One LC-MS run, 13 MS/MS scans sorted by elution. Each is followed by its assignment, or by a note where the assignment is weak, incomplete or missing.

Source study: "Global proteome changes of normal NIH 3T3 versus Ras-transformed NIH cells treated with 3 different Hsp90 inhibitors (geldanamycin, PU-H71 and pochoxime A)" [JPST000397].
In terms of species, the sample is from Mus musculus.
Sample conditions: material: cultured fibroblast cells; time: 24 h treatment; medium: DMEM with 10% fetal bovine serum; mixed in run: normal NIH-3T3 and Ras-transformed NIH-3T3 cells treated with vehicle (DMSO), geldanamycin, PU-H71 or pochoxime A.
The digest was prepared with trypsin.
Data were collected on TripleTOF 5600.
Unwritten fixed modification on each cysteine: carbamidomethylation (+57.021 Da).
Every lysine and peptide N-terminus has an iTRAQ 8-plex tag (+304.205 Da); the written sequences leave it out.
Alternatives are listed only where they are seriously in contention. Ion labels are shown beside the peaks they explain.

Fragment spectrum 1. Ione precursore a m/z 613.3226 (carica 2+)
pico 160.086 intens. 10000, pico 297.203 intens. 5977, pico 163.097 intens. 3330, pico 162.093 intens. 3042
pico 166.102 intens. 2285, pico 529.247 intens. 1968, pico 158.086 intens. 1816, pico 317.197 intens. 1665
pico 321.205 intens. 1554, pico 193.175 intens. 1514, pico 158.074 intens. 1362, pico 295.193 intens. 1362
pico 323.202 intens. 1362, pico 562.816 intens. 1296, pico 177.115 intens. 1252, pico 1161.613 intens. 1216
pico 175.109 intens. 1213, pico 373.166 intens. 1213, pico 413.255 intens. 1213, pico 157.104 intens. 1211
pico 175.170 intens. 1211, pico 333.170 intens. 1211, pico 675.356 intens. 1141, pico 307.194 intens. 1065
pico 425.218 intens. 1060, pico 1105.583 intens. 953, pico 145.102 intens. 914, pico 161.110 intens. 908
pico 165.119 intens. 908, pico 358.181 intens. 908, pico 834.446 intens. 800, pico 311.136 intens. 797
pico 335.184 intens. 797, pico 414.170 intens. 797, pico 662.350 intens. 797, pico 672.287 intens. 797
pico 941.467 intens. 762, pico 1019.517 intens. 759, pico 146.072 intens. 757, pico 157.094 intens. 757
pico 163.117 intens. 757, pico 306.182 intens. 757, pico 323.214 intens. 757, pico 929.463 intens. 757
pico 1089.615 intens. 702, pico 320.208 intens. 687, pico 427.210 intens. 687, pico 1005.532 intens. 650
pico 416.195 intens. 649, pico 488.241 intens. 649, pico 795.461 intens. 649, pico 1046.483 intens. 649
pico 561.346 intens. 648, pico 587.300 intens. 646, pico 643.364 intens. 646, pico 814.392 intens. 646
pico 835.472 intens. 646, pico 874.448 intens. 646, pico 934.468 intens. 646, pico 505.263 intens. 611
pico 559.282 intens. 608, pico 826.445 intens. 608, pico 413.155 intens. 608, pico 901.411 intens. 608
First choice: unassigned

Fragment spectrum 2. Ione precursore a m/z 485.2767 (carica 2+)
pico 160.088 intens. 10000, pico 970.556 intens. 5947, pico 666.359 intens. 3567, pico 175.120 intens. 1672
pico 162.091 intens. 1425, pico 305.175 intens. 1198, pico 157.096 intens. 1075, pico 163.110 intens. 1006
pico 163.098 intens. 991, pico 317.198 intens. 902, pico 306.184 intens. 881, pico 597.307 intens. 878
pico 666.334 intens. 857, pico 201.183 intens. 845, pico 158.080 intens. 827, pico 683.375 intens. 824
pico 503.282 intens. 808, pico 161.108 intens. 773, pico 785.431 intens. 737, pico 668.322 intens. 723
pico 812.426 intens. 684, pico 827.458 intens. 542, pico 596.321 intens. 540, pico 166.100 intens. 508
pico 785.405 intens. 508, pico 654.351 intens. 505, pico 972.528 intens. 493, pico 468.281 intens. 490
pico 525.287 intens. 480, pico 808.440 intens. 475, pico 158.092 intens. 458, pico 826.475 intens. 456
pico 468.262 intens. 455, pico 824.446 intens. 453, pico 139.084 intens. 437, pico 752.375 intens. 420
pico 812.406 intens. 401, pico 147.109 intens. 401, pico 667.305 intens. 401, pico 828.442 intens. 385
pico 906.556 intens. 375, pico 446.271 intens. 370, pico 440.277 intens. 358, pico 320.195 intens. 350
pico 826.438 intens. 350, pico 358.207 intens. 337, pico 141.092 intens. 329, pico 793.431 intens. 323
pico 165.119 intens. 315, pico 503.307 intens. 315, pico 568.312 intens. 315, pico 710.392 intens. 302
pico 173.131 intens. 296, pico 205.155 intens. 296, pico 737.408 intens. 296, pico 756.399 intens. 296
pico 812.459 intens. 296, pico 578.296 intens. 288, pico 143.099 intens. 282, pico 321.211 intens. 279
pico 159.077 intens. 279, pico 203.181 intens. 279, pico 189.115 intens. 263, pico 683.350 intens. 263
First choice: not identified

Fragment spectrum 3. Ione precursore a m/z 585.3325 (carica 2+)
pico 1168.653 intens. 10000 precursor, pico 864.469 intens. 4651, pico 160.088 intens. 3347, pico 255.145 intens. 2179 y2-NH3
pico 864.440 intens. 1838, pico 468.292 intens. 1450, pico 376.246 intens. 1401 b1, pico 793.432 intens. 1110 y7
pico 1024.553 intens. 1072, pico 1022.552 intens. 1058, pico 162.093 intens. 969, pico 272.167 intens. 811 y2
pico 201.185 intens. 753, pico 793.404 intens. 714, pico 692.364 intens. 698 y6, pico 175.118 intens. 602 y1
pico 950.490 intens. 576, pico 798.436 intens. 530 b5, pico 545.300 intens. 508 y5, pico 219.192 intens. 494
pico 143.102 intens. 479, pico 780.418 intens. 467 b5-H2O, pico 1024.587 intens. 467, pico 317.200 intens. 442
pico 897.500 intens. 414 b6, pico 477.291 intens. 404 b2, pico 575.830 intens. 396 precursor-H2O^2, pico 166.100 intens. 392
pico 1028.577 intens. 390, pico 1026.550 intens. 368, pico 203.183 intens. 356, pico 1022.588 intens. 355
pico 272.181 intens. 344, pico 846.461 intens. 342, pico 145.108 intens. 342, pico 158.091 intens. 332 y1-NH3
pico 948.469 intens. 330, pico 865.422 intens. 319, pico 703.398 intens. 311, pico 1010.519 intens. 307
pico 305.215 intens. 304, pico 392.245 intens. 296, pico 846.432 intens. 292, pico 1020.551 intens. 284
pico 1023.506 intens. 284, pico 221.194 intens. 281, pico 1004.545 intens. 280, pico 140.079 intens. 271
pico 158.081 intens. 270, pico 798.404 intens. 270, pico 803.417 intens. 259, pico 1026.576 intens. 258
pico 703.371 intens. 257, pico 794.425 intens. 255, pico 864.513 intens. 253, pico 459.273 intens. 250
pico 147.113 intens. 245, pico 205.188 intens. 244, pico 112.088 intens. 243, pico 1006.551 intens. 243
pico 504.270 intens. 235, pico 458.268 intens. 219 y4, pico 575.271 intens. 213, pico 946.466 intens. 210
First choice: ATFSSVPR via the M+1 peak (90%)
Theoretical neutral mass: 1167.6555 Da

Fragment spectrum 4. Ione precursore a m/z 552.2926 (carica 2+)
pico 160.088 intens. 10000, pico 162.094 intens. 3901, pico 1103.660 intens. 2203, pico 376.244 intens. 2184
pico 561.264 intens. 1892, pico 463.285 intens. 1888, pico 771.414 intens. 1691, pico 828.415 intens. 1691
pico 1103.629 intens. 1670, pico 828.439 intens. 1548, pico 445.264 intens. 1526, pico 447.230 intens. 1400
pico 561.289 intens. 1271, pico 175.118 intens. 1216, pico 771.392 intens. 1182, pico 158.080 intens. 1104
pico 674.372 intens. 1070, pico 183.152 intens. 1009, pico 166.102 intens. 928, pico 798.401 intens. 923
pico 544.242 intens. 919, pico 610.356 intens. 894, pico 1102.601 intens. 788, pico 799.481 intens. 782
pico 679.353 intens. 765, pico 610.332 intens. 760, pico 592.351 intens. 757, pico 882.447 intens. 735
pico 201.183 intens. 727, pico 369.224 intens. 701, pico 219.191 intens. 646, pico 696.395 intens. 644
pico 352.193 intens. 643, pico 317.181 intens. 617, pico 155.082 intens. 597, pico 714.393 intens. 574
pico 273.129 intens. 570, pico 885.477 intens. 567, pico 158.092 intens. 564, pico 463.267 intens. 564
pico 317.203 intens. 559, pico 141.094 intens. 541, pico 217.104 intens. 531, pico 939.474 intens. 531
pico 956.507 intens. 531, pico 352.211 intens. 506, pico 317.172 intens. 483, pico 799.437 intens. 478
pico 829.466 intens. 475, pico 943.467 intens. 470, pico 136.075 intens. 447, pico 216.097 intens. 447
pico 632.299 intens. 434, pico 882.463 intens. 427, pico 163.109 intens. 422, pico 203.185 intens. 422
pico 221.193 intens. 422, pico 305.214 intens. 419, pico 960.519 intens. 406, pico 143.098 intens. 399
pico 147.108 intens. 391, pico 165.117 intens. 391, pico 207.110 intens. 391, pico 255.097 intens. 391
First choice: unassigned

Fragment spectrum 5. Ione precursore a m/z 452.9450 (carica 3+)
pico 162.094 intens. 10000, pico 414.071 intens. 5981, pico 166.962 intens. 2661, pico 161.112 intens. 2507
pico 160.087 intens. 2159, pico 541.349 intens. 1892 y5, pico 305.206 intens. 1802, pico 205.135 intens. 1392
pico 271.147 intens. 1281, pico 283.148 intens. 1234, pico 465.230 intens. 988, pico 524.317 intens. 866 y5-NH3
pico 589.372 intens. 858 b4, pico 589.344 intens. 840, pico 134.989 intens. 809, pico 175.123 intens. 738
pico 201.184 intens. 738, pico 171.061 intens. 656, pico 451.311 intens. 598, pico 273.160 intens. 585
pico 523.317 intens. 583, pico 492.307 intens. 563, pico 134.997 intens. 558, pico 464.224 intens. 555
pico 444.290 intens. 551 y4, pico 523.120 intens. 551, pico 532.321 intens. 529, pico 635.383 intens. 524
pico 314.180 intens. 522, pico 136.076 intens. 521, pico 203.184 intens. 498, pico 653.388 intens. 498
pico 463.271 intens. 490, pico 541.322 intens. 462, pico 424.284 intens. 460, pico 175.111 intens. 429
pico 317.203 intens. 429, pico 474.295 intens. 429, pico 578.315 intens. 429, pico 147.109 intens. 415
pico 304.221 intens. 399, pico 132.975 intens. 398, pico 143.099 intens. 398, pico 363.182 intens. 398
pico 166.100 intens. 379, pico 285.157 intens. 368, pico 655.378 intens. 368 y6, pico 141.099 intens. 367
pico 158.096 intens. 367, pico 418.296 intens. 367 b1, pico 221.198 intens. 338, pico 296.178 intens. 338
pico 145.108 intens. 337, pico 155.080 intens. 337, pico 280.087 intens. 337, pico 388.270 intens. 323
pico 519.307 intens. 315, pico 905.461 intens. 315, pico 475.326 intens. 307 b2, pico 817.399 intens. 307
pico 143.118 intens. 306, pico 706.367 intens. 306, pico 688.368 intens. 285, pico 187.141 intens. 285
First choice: LGGGLNPGLVR (75%)

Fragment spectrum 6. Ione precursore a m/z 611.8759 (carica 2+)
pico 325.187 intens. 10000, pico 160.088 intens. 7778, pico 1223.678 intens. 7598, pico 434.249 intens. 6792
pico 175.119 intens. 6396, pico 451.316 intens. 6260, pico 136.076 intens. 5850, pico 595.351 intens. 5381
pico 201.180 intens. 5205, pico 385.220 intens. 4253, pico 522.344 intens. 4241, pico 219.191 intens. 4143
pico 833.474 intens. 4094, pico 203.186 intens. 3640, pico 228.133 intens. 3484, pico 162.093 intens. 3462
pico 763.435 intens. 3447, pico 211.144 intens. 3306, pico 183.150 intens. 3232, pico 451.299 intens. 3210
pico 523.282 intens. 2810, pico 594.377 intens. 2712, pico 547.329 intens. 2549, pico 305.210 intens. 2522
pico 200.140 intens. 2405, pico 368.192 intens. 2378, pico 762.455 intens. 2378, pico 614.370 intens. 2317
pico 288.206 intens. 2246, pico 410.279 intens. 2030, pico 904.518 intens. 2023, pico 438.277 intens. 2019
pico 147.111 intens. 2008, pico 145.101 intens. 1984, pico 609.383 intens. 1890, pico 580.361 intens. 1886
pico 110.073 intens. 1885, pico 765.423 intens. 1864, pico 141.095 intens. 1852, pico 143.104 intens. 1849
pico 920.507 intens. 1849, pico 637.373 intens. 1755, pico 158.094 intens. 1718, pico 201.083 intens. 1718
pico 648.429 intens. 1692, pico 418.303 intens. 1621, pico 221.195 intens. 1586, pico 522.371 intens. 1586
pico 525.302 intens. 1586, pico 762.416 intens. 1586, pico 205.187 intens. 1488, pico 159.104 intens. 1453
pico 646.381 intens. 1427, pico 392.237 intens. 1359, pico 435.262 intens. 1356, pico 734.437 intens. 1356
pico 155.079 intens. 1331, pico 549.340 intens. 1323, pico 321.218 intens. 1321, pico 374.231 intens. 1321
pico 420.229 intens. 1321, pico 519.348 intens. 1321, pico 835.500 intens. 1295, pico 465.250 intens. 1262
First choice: none found

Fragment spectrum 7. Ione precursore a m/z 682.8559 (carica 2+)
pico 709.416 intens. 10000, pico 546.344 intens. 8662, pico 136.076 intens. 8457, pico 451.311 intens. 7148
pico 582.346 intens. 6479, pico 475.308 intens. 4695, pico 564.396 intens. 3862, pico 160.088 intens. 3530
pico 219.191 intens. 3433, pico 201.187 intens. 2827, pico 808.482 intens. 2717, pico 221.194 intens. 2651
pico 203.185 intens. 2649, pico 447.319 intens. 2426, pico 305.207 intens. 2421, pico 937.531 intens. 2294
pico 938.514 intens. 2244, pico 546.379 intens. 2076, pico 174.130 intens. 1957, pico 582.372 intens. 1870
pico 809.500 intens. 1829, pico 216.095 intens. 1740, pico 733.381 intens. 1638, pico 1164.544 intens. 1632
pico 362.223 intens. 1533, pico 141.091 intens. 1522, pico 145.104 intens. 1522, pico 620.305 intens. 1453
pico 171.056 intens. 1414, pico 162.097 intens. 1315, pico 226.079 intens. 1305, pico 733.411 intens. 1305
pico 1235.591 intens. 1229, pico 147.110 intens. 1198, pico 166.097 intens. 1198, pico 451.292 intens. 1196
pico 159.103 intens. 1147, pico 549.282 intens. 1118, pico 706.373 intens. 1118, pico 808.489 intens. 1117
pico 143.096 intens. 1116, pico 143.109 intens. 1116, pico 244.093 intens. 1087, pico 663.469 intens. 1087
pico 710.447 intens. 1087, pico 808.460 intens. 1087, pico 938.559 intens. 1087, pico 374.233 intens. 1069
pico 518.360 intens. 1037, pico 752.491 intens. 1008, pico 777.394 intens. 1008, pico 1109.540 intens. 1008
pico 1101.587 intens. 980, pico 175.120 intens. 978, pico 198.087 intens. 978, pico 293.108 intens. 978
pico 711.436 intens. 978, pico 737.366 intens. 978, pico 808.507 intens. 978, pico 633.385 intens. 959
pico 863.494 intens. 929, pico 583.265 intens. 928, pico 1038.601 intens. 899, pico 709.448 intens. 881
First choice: not identified

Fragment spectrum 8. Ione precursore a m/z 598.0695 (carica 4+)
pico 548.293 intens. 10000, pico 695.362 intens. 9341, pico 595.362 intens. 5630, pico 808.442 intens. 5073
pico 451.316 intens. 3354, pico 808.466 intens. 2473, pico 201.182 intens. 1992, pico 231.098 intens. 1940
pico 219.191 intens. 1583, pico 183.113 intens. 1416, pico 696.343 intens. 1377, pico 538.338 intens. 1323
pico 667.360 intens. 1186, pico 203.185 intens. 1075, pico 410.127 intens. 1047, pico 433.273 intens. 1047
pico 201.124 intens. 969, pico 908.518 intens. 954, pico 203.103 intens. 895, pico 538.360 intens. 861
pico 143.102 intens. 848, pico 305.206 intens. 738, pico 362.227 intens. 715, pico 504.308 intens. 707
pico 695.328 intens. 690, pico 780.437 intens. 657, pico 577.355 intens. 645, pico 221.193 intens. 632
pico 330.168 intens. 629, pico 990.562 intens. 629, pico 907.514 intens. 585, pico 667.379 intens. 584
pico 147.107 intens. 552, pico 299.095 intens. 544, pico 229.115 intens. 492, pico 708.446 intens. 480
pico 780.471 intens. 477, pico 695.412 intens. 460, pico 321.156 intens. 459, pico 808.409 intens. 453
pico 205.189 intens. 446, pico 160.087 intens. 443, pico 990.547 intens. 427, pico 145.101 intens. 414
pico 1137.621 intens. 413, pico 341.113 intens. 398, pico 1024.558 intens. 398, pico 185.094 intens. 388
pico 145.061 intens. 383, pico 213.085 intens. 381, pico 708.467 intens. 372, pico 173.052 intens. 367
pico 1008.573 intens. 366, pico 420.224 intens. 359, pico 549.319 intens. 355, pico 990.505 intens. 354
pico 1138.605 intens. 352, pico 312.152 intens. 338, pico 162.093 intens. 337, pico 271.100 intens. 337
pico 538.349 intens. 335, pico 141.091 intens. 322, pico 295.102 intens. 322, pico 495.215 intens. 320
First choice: no peptide assigned

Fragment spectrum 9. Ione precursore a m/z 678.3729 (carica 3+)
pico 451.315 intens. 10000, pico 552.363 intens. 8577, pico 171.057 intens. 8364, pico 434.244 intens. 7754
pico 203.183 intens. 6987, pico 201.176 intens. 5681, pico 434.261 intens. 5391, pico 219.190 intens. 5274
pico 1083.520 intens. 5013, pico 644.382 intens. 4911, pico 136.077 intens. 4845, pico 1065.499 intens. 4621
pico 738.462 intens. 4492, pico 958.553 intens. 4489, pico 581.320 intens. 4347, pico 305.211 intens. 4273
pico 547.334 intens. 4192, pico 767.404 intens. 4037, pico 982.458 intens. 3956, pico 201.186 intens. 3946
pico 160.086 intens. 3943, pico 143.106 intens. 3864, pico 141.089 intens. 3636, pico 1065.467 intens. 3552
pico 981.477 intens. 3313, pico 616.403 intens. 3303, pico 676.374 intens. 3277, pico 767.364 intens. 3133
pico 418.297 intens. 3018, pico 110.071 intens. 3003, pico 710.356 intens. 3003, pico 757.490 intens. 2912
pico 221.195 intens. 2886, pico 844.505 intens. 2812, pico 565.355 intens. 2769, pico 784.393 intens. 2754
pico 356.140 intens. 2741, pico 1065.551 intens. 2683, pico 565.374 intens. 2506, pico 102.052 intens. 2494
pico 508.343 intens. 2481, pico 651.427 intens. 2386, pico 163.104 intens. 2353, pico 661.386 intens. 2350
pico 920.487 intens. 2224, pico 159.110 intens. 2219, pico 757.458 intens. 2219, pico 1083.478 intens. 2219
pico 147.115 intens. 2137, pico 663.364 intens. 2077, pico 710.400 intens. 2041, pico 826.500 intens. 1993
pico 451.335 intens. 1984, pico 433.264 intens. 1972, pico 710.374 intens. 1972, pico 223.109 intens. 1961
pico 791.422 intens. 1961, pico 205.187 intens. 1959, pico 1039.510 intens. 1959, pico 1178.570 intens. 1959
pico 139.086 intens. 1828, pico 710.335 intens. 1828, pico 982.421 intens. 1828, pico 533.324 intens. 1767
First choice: no peptide assigned

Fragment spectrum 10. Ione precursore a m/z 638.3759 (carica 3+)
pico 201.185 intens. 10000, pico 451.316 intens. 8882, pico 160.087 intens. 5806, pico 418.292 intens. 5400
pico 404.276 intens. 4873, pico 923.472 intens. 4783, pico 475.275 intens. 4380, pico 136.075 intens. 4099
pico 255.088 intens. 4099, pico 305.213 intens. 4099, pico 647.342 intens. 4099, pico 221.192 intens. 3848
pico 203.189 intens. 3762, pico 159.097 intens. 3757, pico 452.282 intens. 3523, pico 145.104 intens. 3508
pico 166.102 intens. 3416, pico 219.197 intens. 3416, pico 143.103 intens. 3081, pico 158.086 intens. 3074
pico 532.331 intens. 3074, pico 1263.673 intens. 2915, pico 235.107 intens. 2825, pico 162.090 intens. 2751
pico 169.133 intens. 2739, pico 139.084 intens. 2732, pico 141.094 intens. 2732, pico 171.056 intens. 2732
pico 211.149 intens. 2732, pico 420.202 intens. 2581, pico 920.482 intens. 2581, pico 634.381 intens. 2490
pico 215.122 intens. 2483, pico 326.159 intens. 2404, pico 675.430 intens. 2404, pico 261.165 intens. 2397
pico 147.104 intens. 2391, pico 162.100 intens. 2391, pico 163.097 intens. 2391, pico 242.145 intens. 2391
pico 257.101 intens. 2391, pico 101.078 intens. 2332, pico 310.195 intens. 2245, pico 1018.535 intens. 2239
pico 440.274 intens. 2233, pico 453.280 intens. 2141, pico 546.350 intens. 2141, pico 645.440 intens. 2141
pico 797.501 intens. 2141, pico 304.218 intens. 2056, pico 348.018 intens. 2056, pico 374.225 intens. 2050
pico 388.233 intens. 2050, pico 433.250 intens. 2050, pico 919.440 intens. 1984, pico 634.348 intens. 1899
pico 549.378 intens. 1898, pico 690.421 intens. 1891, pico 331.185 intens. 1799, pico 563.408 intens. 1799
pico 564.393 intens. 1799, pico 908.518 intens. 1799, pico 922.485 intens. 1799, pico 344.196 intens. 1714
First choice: no confident match

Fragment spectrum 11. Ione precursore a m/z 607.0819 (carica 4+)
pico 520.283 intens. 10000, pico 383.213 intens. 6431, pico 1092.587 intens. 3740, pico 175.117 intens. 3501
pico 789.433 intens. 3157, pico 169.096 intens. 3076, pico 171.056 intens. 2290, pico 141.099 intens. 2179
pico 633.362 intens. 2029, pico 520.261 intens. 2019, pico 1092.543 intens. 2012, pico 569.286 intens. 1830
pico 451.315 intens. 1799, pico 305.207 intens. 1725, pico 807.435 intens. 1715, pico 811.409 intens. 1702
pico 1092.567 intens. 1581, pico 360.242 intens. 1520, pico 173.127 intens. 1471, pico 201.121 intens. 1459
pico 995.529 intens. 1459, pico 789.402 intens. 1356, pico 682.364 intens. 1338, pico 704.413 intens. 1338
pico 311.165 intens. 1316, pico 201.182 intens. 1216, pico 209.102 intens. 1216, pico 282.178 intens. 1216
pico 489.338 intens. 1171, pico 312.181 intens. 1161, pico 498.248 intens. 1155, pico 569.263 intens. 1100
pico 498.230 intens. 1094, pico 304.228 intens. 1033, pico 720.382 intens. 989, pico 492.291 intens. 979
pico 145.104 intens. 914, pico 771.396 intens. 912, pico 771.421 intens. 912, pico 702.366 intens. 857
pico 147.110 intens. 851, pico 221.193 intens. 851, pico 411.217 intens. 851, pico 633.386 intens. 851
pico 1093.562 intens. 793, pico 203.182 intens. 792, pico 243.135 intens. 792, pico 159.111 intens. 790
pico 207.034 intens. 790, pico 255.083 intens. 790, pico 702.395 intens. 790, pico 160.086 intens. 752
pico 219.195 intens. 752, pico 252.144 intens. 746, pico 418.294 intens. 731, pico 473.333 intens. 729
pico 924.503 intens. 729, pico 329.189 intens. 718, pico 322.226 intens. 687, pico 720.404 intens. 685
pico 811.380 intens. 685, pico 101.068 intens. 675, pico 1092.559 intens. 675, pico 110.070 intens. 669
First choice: unknown

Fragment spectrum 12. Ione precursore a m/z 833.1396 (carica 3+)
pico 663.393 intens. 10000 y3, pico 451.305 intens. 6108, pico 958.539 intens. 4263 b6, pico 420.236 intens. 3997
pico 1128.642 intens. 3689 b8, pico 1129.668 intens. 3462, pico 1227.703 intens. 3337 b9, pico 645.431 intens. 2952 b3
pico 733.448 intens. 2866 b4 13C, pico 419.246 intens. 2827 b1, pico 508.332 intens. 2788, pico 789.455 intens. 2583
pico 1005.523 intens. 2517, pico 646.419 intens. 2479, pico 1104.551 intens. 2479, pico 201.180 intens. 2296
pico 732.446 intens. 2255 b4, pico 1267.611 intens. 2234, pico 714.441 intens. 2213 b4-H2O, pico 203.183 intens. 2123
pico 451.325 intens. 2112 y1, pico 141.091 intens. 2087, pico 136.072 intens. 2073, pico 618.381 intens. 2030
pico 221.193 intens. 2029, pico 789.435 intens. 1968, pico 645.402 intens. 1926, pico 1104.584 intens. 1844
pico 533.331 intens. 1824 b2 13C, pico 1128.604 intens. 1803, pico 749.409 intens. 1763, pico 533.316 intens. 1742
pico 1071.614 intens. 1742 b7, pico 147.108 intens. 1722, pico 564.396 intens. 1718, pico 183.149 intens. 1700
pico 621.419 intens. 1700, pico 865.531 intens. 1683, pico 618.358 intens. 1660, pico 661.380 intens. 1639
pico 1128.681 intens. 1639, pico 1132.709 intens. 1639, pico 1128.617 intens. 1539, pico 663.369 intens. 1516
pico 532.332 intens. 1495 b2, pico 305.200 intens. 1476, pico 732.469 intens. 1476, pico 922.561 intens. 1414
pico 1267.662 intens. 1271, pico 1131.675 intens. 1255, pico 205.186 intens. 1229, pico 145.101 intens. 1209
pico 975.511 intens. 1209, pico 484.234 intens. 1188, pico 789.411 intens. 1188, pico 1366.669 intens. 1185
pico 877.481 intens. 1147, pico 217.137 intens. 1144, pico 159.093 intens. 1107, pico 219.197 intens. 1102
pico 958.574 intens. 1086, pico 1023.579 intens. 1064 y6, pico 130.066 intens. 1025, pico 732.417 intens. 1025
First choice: NLISPELGVVFFNVPDK via the M+1 peak (90%)
Theoretical neutral mass: 2495.4249 Da
Likely interfering peptide: DIQQWEYVPLGPFLGK, charge 3, m/z 833.47; its peaks: y2 508.332, b2 533.316, y3 621.419, b4 789.435, y5 865.531, b5 975.511, b6 1104.551, b7 1267.611, b8 1366.669

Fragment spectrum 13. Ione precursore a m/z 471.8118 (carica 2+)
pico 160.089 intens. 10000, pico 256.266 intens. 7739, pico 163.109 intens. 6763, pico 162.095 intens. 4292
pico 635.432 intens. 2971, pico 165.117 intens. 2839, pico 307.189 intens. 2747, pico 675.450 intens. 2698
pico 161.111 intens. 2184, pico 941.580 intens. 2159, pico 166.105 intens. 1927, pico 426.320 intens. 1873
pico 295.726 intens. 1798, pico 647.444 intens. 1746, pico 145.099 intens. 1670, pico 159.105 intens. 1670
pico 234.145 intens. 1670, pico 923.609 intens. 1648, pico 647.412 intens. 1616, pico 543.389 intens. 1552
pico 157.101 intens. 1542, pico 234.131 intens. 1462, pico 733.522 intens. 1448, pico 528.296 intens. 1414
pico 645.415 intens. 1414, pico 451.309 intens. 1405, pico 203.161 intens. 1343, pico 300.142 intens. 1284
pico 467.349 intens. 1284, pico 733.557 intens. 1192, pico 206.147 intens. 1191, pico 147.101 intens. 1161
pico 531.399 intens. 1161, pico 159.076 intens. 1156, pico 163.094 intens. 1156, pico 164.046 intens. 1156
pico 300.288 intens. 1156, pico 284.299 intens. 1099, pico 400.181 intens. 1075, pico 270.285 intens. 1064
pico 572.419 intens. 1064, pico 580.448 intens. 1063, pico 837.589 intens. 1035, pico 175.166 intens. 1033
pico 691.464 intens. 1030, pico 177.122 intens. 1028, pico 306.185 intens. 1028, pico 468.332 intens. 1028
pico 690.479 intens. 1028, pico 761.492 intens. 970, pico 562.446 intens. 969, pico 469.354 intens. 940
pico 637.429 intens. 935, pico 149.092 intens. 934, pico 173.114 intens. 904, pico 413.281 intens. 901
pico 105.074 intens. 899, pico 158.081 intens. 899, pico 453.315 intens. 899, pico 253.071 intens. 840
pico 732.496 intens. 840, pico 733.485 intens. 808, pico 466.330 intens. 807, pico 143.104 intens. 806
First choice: unknown